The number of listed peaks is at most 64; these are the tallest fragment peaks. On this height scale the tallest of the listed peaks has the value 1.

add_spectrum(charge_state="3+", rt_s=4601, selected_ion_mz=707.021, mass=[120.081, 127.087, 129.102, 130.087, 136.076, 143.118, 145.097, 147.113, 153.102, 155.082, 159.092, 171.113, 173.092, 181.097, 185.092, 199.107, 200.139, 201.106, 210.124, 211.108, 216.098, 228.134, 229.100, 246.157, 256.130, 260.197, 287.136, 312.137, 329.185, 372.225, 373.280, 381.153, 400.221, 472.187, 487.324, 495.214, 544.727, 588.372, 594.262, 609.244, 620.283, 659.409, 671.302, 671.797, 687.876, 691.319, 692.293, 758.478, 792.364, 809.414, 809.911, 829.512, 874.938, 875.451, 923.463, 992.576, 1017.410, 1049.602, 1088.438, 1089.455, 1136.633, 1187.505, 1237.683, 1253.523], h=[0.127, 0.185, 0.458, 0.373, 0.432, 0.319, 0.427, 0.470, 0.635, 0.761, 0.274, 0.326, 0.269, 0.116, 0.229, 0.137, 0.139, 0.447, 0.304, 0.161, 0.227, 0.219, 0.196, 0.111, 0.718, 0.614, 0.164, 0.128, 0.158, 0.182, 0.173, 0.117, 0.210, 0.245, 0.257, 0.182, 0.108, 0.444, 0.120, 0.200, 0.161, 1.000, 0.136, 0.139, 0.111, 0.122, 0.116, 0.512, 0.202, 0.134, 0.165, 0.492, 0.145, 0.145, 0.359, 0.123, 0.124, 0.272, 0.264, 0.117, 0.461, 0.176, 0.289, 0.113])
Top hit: ATTPM(ox)GADHTAGYAVATNILK 0.65; or ATTPMGADH(ox)TAGYAVATNILK 0.35
Precursor neutral mass: 2118.041 Da
Assignments (best match):
* 659.409 = y6+
* 155.082 = b2-H2O+
* 256.130 = b3-H2O+
* 260.197 = y2+
* 758.478 = y7+
* 829.512 = y8+
* 147.113 = y1+
* 129.102 = y1-H2O+
* 588.372 = y5+
* 136.076 = imm(Y)
* 145.097 = a2+
* 130.087 = y1-NH3+
* 923.463 = y18++
* 171.113 = internal-AV
* 143.118 = internal-AV-CO
* 1049.602 = y10+
* 173.092 = b2+
* 487.324 = y4+
* 216.098 = internal-TN
* 228.134 = internal-NI
* 400.221 = internal-ATNI
* 373.280 = y3+
* 287.136 = internal-ATN
* 329.185 = internal-TNI
* 874.938 = y17++
* 200.139 = internal-NI-CO
* 199.107 = internal-TP
* 992.576 = y9+
* 381.153 = internal-GADH
* 181.097 = internal-TP-H2O

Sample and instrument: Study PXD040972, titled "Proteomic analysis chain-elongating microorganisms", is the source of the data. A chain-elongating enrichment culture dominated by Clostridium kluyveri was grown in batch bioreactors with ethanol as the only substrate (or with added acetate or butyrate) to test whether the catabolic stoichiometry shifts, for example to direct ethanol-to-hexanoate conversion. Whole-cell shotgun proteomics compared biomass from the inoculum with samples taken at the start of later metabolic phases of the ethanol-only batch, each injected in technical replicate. Sample details: organism: Clostridium kluyveri-dominated enrichment culture; material: cell pellet; medium: mineral medium. Proteolysis: trypsin. Spectra were recorded on Q Exactive using HCD fragmentation.